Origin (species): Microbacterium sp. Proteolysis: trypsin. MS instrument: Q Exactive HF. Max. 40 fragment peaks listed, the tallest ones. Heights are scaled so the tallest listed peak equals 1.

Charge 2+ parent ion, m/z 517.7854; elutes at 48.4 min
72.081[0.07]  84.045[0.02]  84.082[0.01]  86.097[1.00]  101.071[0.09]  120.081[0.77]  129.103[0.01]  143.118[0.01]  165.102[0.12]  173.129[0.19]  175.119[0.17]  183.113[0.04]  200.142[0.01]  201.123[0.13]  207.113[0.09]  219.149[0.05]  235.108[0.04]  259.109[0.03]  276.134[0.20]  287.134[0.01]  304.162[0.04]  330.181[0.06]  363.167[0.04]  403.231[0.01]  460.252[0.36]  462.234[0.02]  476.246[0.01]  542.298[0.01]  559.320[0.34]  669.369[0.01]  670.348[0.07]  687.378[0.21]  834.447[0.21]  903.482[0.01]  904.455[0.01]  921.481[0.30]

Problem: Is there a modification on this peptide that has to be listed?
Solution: No reportable modification.

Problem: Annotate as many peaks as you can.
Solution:
| m/z | ion |
|---|---|
| 72.08 | Imm-V |
| 84.05 | Imm-E-H2O |
| 86.10 | Imm-L/I |
| 101.07 | Imm-Q |
| 120.08 | Imm-F |
| 173.13 | a2 |
| 175.12 | y1 |
| 183.11 | b2-H2O |
| 201.12 | b2 |
| 207.11 | internal-SF-CO |
| 235.11 | internal-SF |
| 276.13 | internal-FQ |
| 287.13 | y2-NH3 |
| 304.16 | y2 |
| 330.18 | b3-H2O |
| 363.17 | internal-SFQ |
| 403.23 | y3 |
| 460.25 | y4 |
| 462.23 | internal-SFQV |
| 476.25 | b4 |
| 542.30 | y5-NH3 |
| 559.32 | y5 |
| 669.37 | y6-H2O |
| 670.35 | y6-NH3 |
| 687.38 | y6 |
| 834.45 | y7 |
| 904.46 | y8-NH3 |
| 921.48 | y8 |

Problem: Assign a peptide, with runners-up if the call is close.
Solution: ISFQVGVER
Confidence: confident

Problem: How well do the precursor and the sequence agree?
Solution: The calculated m/z is 517.7851, so the error is +0.6 ppm.